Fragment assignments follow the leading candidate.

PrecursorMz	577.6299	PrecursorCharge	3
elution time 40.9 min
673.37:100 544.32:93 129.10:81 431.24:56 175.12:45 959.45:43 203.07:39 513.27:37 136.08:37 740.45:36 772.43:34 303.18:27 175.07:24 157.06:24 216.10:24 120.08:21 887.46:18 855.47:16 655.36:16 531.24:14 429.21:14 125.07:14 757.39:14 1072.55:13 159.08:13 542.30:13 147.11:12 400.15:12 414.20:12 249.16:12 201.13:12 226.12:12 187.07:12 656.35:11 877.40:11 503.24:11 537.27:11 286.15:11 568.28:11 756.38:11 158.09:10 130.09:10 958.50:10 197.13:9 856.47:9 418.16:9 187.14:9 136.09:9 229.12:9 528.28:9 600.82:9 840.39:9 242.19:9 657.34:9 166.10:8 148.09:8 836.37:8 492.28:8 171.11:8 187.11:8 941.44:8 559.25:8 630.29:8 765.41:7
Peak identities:
175.12  y1
303.18  y2
431.24  y3
544.32  y4
673.37  y5
772.43  y6
887.46  y7
958.50  y8
1072.55  y9
600.82  y10++
203.07  b2
418.16  b4
531.24  b5
959.45  b9
158.09  y1-NH3
286.15  y2-NH3
655.36  y5-H2O
656.35  y5-NH3
400.15  b4-H2O
414.20  b8-NH3++
941.44  b9-H2O
175.07  a2
159.08  internal AD-CO
187.07  internal AD
201.13  internal VE-CO
216.10  internal SQ
229.12  internal VE
242.19  internal LK
429.21  internal KNAD
Likeliest peptide: SDSQLKNADVELQQR [0.99]
PTMs: none
Formula: C70H119N23O28
Calculated monoisotopic mass: 1729.8595 Da
Precursor mass error: +4.8 ppm
Intensity explained: 57%
Bond coverage: 12 of 14
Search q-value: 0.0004
Protein: AP-2 complex subunit alpha-2 (Ap2a2, P17427)
Taxon: Mus musculus
Observed mass: 1729.868 Da

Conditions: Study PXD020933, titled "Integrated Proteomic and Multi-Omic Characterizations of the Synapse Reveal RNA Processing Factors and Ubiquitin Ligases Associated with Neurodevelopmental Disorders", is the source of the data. Species listed for the study: Homo sapiens and Mus musculus. Experimental condition: material: cortex; genotype: wild type; treatment: immunoprecipitation with anti-CUL3; time: adult; extract: immunoprecipitate. Protease used: trypsin. Which instrument and fragmentation? Q Exactive and HCD.